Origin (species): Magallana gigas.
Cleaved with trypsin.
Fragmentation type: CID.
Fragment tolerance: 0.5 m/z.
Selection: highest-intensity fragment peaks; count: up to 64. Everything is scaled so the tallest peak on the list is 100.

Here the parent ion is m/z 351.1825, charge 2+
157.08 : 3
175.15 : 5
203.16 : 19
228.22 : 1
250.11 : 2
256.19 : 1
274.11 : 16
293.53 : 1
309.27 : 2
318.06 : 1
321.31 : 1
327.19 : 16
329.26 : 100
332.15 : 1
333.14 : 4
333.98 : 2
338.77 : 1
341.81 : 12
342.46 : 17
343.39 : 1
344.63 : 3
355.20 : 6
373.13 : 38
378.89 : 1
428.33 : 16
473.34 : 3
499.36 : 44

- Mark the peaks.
    329.26 y3
  428.33 y4
  499.36 y5
  203.16 b2
  274.11 b3
  373.13 b4
  157.08 y1-H2O
  355.20 b4-H2O
  342.46 p-H2O^2

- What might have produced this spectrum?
  * SDAVPGR [probable, 95%]

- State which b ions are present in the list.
  b2, b3 and b4.

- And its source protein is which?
  Cytochrome c oxidase subunit 2 (COX2, A0A0G2R561), residues 172 to 178.